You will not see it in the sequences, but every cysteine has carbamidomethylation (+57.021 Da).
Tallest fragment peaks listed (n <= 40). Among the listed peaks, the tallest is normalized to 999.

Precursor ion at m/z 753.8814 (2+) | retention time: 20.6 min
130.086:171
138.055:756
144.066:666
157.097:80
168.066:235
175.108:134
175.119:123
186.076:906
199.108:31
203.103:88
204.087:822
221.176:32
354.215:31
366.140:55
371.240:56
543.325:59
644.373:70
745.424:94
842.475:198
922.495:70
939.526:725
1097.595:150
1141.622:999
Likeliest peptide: TTPPTTATPVR and O-linked sugar of composition HexNAc1Hex1 (+365.132 Da), position not fixed by the fragments (prob. 0.90)
Peak identities: Y0 = 1141.622; ox HexNAc-H2O = 186.076; ox HexNAc = 204.087; ox HexNAc fragment = 138.055; y9 = 939.526; ox HexNAc fragment = 144.066; ox HexNAc-2H2O = 168.066; y8 = 842.475; a2 = 175.108; y1 = 175.119; y7 = 745.424; b2 = 203.103; y6 = 644.373; y9-NH3 = 922.495; y5 = 543.325; y3 = 371.240; ox HexHexNAc = 366.140; y3-NH3 = 354.215; internal-TP = 199.108

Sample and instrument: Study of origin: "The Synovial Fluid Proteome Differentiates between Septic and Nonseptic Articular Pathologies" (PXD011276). Taxon: Equus caballus. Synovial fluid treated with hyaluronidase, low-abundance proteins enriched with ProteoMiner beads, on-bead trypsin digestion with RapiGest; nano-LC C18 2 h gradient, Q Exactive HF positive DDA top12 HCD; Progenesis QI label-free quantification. The sample: material: synovial fluid; health: osteoarthritis; extract: ProteoMiner low-abundance protein enrichment, on-bead tryptic digest. The protein sample was treated with trypsin for digestion.